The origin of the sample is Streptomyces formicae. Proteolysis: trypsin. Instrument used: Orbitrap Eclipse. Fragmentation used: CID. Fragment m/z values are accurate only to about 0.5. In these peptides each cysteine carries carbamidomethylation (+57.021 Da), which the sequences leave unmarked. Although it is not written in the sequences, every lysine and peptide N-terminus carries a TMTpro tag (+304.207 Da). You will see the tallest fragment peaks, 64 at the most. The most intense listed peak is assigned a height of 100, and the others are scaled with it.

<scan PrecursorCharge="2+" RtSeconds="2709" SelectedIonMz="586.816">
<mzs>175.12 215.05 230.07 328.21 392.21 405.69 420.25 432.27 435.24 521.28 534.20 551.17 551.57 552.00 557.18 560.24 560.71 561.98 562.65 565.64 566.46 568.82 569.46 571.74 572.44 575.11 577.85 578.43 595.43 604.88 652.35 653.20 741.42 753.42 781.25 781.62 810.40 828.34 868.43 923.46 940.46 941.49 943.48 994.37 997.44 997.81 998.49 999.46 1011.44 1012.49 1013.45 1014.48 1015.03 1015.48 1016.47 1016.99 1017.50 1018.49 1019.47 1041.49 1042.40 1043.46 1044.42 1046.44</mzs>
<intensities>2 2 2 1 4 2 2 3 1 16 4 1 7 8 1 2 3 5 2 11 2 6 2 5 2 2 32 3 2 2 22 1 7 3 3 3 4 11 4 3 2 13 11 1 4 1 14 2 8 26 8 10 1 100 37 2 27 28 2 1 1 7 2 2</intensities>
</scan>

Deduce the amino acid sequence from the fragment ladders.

The precursor m/z of 586.816 at charge 2+ translates to a neutral mass of 1171.617 Da.

Here is the y series, read from the C-terminus and starting from water plus a proton (19.018):
y1 175.12: +156.10 = R
y ion 432.27: +257.15 = possibly A + W, or C(+57.02) + P, or E + Q, or R + T (order not shown)
y ion 652.35: +220.08 = possibly G + Y (order not shown)
y ion 781.25: +128.90 = E
Going from the last y ion to the whole peptide (MH+): 391.37 = S with the terminal +304.21

The b ladder begins at 1.007 (a proton) and is read from the N-terminus:
b1 392.21: +391.20 = S with the terminal +304.21
b2 521.28: +129.07 = E
b4 741.42: +220.14 = possibly G + Y (order not shown)
b5 828.34: +86.92 = S
b6 941.49: +113.15 = L/I
b7 998.49: +57.00 = G
Final b -> MH+ less water: 156.12 = R

Sequence with mass gaps: SE(220.14 Da)SLGR. Any L could be I.

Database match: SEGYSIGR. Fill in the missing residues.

220.14 = GY (calculated 220.085)
Whole peptide: calculated 1171.616 Da, measured 1171.617.

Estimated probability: 99%
What each peak is: 175.12 (y_1); 392.21 (b_1); 432.27 (y_4); 521.28 (b_2); 560.24 (b_3-H2O); 577.85 (precursor-H2O(2+)); 652.35 (y_6); 653.20 (y_6 iso1); 741.42 (b_4); 781.25 (y_7); 810.40 (b_5-H2O); 828.34 (b_5); 923.46 (b_6-H2O); 941.49 (b_6); 998.49 (b_7); 999.46 (b_7 iso1)